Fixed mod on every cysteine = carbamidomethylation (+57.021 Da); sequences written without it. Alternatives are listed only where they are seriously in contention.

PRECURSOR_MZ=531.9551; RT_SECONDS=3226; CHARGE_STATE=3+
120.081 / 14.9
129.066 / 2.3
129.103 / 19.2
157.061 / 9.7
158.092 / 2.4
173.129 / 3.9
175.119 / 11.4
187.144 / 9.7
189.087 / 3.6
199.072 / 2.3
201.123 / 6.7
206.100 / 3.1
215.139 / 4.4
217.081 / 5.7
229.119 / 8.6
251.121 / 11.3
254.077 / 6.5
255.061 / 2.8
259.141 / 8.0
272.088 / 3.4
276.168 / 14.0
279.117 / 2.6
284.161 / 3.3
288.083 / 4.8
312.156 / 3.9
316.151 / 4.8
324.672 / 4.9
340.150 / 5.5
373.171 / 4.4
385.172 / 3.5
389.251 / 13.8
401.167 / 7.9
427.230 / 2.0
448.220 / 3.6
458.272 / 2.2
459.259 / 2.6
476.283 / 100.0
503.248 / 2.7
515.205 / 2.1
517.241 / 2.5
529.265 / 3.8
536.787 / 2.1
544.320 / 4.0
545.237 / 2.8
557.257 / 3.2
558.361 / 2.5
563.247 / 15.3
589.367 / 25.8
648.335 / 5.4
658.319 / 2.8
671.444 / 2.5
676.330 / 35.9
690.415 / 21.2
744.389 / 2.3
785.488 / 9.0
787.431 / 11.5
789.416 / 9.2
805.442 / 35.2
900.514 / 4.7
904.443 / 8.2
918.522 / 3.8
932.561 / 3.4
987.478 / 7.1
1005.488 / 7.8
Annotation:
175.119	y1 +R
389.251	y3 +LT
476.283	y4 +S
589.367	y5 +I
690.415	y6 +T
805.442	y7 +D
918.522	y8 +L
276.168	b2 +FK
448.220	b4 +GD
563.247	b5 +D
676.330	b6 +I
789.416	b7 +L
904.443	b8 +D
1005.488	b9 +T
503.248	b9++
158.092	y1-NH3
458.272	y4-H2O
459.259	y4-NH3
787.431	y7-H2O
900.514	y8-H2O
545.237	b5-H2O
658.319	b6-H2O
987.478	b9-H2O
648.335	a6
173.129	int. IS-CO
187.144	int. TI-CO
189.087	int. DT-CO
199.072	int. DT-H2O
201.123	int. IS
215.139	int. TI
217.081	int. DT
229.119	int. DI
288.083	int. GDD
401.167	int. GDDI
120.081	Imm-F
Ranked matches:
- FKGDDILDTISLTR 98%
Modified residues: none; Calculated mass: 1592.8410 Da; Matched intensity: 75%; Bonds covered: 10 of 13; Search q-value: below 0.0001; Neutral mass: 1592.843 Da; Order not shown by the fragments: F1-K2, G3-D4, L12-T13

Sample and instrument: The sample under study is from Photorhabdus laumondii. The protease used was trypsin. MS used: Q Exactive.